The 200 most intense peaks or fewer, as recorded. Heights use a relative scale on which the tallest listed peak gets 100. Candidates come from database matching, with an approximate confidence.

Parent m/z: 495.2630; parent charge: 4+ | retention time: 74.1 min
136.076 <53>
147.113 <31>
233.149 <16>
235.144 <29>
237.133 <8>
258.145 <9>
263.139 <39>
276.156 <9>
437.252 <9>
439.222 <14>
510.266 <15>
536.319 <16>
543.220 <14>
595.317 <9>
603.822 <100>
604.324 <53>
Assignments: 136.076 immonium Y, 147.113 y1, 235.144 int(YV-28), 258.145 y2-18, 263.139 int(YV), 276.156 y2, 439.222 y3, 510.266 b5, 603.822 y10^2, 604.324 y10^2 13C
Proposed sequence: IQGPNYVPGKKEDLYEK
Reliability: very likely, 90%
Formula: C90H140N22O28 | Theoretical neutral mass: 1977.0207 Da | Error: +1.1 ppm | Intensity explained: 83% | Taxon: Caenorhabditis elegans | Neutral mass: 1977.023 Da

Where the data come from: The sample material stems from Caenorhabditis elegans. Sample details: material: whole animals, neuronal proteins labelled by TurboID; genotype: pkc-1(nj3) loss of function; pan-neuronal TurboID; time: young adult; extract: streptavidin-enriched proteins, total peptides. Protein digestion was performed with trypsin. The measurements used Q Exactive HF as the mass spectrometer and HCD for fragmentation.